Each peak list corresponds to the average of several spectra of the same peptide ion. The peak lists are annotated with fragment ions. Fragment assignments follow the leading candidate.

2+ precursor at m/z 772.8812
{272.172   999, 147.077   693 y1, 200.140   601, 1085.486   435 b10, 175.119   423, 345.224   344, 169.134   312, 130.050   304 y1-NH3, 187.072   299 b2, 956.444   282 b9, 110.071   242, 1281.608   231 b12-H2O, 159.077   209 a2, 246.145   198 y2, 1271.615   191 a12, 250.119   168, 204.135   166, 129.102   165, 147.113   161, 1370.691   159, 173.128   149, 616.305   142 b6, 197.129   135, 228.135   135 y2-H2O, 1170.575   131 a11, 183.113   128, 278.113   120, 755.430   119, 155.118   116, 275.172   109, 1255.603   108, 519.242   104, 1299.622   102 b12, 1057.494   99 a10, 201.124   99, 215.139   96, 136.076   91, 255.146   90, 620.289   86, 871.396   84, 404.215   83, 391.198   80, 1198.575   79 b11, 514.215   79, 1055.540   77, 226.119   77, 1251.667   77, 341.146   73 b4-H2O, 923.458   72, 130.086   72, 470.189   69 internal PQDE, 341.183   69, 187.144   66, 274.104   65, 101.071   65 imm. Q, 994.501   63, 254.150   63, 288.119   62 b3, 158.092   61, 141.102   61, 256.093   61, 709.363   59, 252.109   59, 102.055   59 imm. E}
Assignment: GETATRPQDEITVQ
Certainty: almost certain
Mods: none; Formula: C63H105N19O26; Calculated monoisotopic mass: 1543.7478 Da; Protein match: Exoribonuclease 2 (rnb, P30850)

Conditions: Derived from Escherichia coli. For these spectra the fragmentation method was HCD.